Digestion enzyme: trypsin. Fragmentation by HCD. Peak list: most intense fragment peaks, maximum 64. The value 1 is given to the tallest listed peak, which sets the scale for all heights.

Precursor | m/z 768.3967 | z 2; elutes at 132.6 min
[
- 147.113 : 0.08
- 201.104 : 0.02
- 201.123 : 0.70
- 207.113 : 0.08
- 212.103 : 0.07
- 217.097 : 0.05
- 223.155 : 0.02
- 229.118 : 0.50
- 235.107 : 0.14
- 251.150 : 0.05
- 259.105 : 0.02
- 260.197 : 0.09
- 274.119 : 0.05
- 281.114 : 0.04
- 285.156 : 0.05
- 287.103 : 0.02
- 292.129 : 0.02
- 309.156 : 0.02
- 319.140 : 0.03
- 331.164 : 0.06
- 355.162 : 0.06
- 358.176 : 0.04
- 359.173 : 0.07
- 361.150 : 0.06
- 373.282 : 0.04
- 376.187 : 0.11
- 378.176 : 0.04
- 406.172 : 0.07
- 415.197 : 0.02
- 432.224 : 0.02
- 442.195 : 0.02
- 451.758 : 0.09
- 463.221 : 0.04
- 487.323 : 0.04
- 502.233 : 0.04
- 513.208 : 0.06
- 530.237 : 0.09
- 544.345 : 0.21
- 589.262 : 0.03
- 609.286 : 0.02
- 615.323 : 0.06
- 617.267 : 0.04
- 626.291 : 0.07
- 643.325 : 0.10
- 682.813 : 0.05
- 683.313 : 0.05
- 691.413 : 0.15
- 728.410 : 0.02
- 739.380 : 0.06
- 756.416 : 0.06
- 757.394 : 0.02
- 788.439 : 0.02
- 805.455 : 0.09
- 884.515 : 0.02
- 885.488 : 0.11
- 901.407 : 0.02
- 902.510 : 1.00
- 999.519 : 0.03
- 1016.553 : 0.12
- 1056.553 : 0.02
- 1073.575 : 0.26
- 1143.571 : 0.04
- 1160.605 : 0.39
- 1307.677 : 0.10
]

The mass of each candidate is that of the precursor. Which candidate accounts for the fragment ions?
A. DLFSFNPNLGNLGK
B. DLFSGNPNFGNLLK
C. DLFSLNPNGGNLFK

The peptide is DLFSGNPNFGNLLK (B). A count of matched b and y ions gives 7 for A, 16 for B and 7 for C.

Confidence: 99%
Fragment assignments: 902.510: y8 | 201.123: a2 | 229.118: b2 | 1160.605: y11 | 1073.575: y10 | 544.345: y5 | 691.413: y6 | 235.107: int FS | 1016.553: y9 | 376.187: b3 | 885.488: y8-NH3 | 1307.677: y12 | 643.325: int PNFGNL | 530.237: int PNFGN | 451.758: y8(2+) | 805.455: y7 | 260.197: y2 | 147.113: y1 | 207.113: int FS-CO | 212.103: int NP | 406.172: int FSGN | 359.173: int PNF | 274.119: int FSG-H2O | 285.156: int GNL | 217.097: int FS-H2O | 487.323: y4 | 373.282: y3 | 502.233: b5-H2O | 358.176: b3-H2O | 1143.571: y11-NH3 | 463.221: b4 | 319.140: int NFG | 999.519: y9-NH3 | 259.105: int SGN | 432.224: int FGNL | 1056.553: y10-NH3 | 292.129: int FSG